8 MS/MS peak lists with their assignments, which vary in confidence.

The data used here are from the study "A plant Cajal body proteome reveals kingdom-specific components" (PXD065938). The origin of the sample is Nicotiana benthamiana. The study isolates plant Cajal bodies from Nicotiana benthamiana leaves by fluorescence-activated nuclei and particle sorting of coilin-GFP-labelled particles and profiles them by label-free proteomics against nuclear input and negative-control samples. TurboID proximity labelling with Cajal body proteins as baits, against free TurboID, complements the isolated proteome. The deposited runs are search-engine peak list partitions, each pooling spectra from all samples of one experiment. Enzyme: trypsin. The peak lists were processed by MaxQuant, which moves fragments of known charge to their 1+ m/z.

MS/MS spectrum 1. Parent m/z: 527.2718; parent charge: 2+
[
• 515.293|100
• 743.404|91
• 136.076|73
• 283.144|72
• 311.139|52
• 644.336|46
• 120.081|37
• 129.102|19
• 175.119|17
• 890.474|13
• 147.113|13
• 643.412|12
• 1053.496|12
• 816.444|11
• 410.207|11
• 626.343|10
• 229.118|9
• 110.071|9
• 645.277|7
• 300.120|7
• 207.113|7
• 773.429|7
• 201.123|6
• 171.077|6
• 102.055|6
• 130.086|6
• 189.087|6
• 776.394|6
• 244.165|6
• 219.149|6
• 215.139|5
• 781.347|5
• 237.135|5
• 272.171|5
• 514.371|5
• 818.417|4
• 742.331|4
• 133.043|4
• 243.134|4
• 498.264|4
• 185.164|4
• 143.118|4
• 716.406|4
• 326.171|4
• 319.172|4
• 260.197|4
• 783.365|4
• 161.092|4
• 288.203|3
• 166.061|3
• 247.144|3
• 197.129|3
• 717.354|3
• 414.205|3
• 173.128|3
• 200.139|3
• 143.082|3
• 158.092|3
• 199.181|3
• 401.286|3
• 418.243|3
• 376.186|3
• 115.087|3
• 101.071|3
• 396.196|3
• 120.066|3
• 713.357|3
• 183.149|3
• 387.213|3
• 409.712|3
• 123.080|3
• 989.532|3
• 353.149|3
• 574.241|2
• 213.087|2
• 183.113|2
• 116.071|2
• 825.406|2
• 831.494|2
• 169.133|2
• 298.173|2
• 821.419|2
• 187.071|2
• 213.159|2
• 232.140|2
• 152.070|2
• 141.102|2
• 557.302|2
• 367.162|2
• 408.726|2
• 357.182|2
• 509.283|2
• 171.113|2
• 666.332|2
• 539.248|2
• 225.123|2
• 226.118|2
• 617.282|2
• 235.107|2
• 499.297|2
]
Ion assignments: 175.119 y1, 232.140 y2, 319.172 y3, 418.243 y4, 515.293 y5, 644.336 y6, 743.404 y7, 890.474 y8, 311.139 b2, 410.207 b3, 539.248 b4, 158.092 y1-NH3, 498.264 y5-NH3, 717.354 b6-H2O, 283.144 a2, 169.133 internal-PV-CO, 197.129 internal-PV, 201.123 internal-VE-CO, 219.149 internal-FV-CO, 229.118 internal-VE, 247.144 internal-FV, 326.171 internal-VEP, 376.186 internal-FVE, 102.055 immonium E, 120.081 immonium F, 136.076 immonium Y
Best hit: YFVEPVSGR
ID confidence: moderate, 75%
Next best: another sequence or form, very weak, 25%
Precursor neutral mass: 1052.529 Da

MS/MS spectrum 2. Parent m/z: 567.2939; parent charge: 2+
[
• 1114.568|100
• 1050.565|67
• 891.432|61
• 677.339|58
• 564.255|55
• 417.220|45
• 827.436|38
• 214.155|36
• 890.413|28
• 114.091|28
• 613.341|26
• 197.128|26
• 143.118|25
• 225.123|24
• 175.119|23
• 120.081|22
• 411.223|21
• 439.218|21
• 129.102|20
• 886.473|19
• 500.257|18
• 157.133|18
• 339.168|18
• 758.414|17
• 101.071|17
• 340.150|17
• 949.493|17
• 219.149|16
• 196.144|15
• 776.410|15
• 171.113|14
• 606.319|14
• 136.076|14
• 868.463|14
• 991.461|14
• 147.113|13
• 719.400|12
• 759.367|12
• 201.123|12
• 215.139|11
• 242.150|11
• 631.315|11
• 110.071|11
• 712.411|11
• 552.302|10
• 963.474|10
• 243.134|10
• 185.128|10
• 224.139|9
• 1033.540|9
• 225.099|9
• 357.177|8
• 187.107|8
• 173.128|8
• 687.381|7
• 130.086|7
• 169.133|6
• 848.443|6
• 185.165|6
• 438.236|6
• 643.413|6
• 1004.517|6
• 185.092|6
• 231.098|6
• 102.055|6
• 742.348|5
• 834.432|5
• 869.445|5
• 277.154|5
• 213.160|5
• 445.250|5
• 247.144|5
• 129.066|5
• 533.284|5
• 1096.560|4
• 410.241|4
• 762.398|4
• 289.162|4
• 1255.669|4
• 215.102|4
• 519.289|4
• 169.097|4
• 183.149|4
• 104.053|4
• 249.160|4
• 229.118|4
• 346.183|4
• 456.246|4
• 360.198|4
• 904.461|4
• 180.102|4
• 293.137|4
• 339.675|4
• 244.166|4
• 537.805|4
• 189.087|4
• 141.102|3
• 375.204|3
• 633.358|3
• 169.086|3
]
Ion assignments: 175.119 y1, 289.162 y2, 360.198 y3, 417.220 y4, 564.255 y5, 677.339 y6, 776.410 y7, 891.432 y8, 1004.517 y9, 242.150 b2, 357.177 b3, 456.246 b4, 500.257 y5-CH4SO, 613.341 y6-CH4SO, 712.411 y7-CH4SO, 827.436 y8-CH4SO, 224.139 b2-H2O, 225.123 b2-NH3, 340.150 b3-NH3, 438.236 b4-H2O, 439.218 b4-NH3, 552.302 b5-NH3, 101.071 a1, 214.155 a2, 104.053 immonium M
Best hit: QLDVLM[Oxidation]GANR isolated at M+1
ID confidence: very strong, 99%
PTMs: oxidation on M6 | Theoretical neutral mass: 1131.5706 Da | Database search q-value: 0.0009 | Precursor neutral mass: 1132.573 Da (M+1 peak)

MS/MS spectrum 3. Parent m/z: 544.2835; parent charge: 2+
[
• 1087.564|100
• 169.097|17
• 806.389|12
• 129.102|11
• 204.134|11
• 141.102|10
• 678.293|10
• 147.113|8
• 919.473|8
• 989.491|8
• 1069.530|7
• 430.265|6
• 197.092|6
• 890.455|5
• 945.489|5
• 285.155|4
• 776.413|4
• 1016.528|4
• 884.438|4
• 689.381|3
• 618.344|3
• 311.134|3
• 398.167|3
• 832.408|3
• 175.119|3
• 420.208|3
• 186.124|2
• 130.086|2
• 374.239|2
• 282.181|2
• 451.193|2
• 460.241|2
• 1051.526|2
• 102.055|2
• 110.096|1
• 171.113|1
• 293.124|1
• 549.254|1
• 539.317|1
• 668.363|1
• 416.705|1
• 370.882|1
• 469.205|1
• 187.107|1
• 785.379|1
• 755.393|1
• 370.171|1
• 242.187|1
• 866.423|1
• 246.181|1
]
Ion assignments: 147.113 y1, 204.134 y2, 420.208 y4, 549.254 y5, 678.293 y6, 806.389 y7, 919.473 y8, 460.241 y8²⁺, 169.097 b2, 282.181 b3, 539.317 b5, 668.363 b6, 755.393 b7, 884.438 b8, 129.102 y1-H2O, 130.086 y1-NH3, 186.124 y2-H2O, 187.107 y2-NH3, 866.423 b8-H2O, 141.102 a2, 1087.564 p, 102.055 immonium E
Best hit: [Delta:H(2)C(2)]-AAIKEESEGK
ID confidence: weak, 60%
Next best: another sequence or form, weak, 40%
Precursor neutral mass: 1086.552 Da

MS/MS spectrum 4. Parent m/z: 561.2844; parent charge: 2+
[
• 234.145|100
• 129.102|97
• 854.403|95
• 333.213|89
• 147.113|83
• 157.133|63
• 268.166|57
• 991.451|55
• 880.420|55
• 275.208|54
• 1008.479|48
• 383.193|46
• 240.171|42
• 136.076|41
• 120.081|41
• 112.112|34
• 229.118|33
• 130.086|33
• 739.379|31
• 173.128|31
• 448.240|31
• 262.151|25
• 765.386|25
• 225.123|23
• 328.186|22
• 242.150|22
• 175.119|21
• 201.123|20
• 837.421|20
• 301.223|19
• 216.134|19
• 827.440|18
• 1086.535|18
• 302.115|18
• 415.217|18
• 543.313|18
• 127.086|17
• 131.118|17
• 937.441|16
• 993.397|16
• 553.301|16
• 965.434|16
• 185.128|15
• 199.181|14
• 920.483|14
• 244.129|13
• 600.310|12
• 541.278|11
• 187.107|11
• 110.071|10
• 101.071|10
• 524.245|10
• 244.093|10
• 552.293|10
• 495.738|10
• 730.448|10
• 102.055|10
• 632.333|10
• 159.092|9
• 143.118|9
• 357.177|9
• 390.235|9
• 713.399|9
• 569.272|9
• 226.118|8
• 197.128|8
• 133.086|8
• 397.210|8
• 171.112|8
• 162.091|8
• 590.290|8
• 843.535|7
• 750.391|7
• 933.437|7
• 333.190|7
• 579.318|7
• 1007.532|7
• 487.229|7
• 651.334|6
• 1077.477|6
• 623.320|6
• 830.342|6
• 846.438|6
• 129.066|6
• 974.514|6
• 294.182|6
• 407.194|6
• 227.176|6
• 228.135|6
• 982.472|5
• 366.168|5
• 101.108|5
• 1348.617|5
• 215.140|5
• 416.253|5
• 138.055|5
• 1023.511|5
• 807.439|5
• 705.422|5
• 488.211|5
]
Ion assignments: none made
Best hit: unassigned
Precursor neutral mass: 1120.554 Da

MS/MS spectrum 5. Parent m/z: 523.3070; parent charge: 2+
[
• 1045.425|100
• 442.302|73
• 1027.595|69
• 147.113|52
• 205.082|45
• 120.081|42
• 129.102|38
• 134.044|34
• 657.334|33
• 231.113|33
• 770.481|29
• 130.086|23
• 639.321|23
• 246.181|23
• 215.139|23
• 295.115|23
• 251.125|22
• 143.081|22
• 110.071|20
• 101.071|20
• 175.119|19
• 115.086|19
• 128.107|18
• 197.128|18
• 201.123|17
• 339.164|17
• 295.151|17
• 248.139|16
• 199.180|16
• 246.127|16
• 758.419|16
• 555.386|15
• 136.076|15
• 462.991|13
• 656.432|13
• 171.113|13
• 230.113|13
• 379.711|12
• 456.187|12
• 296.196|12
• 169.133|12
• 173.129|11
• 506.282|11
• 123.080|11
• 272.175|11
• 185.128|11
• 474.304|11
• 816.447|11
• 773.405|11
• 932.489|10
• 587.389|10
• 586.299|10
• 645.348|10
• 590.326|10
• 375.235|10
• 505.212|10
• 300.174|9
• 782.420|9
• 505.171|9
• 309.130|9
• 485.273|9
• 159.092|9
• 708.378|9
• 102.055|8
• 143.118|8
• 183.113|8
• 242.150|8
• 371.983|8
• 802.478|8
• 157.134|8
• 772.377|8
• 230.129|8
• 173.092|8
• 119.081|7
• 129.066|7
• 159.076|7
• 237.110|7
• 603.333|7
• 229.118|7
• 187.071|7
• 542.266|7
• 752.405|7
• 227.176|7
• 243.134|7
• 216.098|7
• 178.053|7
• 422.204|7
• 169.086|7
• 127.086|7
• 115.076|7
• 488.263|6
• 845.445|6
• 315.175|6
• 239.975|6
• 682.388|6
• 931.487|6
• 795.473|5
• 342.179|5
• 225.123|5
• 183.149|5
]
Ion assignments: 147.113 y1, 246.181 y2, 442.302 y4, 555.386 y5, 656.432 y6, 770.481 y7, 129.102 y1-H2O, 130.086 y1-NH3, 586.299 b5-H2O, 782.420 b7-H2O, 101.071 a1, 248.139 a2, 296.196 internal-PVV, 120.081 immonium F
Best hit: QFNTLPVVK
ID confidence: very strong, 99%
PTMs: none | Theoretical neutral mass: 1044.5968 Da | Precursor mass error: +2.5 ppm | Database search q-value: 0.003 | Precursor neutral mass: 1044.599 Da

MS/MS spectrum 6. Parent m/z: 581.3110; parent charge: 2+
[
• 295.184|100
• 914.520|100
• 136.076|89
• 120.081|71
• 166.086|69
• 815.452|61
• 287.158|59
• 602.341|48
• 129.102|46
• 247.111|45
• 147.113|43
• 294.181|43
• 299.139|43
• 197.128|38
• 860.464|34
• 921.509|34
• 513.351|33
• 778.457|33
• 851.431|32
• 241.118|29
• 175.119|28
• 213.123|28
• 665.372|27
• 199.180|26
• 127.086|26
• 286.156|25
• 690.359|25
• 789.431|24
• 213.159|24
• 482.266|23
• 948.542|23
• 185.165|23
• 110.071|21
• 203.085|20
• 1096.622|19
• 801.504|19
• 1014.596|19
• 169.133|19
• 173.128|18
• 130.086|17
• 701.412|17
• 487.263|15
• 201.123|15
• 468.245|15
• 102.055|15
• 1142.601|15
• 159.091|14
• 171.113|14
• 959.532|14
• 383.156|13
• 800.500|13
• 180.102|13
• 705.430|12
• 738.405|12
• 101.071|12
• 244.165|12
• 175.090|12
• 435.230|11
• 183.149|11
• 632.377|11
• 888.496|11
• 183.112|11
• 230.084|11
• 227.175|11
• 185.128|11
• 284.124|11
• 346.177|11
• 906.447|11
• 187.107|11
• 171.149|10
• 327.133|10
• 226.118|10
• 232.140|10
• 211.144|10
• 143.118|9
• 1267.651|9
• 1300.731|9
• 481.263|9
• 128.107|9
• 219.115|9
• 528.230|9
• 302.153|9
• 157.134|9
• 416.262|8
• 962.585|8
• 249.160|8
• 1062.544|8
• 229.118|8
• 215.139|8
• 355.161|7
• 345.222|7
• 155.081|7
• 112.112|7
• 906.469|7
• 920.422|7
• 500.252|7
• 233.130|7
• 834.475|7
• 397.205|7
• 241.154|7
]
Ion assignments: 147.113 y1, 705.430 y6, 834.475 y7, 921.509 y8, 241.118 b2, 528.230 b5, 129.102 y1-H2O, 130.086 y1-NH3, 213.123 a2, 101.071 immonium Q, 102.055 immonium E, 120.081 immonium F
Best hit: [Delta:H(2)C(2)]-VDSEAFQVLK
ID confidence: very weak, 30%
Next best: another sequence or form, moderate, 70%
Precursor neutral mass: 1160.607 Da

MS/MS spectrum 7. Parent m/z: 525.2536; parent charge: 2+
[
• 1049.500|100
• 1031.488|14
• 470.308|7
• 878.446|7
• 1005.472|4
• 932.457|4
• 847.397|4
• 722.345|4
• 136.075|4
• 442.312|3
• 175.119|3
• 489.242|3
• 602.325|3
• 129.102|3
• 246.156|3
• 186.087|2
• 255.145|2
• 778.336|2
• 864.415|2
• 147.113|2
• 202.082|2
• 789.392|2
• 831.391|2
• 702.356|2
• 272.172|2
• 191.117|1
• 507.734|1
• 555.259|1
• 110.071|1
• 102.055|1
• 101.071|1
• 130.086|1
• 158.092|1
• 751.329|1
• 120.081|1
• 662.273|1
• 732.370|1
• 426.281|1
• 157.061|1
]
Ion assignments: 175.119 y1, 272.172 y2, 722.345 y6, 878.446 y7, 778.336 b6, 158.092 y1-NH3, 255.145 y2-NH3, 1049.500 p, 102.055 immonium E, 136.075 immonium Y
Best hit: [Acetyl]-ERGEYTPR
ID confidence: very weak, 35%
Next best: another sequence or form, moderate, 65%
Precursor neutral mass: 1048.493 Da

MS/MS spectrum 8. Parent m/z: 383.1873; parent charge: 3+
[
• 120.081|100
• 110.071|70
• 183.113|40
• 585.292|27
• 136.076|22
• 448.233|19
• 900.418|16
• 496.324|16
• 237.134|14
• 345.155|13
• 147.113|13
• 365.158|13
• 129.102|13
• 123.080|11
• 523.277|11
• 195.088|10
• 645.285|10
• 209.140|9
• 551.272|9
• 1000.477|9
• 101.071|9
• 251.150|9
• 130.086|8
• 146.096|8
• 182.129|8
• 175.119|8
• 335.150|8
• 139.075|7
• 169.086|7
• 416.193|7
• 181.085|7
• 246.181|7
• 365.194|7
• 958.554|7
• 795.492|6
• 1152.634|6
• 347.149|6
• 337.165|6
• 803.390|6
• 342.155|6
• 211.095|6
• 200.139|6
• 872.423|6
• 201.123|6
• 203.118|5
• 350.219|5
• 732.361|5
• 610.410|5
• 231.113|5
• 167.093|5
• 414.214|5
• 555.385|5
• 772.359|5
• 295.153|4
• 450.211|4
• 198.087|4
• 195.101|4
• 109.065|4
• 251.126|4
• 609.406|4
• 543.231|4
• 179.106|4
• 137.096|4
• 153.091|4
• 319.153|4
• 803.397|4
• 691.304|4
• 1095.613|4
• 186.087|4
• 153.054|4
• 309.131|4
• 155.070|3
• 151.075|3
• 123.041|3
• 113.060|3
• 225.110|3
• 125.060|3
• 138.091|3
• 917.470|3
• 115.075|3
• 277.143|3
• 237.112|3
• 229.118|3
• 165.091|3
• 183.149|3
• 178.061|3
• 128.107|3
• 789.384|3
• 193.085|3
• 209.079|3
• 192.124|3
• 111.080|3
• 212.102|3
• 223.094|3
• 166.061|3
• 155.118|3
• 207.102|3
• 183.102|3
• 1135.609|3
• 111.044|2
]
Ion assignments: 175.119 y1, 335.150 y2, 448.233 y3, 585.292 y4, 732.361 y5, 803.397 y6, 231.113 b2, 345.155 b3, 416.193 b4, 900.418 y7-NH3, 146.096 a1, 203.118 a2, 110.071 immonium H, 120.081 immonium F
Best hit: [Delta:H(2)C(2)]-FGNAFHLC[Carbamidomethyl]R
ID confidence: strong, 85%
Next best: another sequence or form, very weak, 15%
PTMs: an acetaldehyde adduct on the N-terminus and carbamidomethylation on C8 | Theoretical neutral mass: 1146.5393 Da | Precursor mass error: +0.7 ppm | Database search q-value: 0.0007 | Precursor neutral mass: 1146.540 Da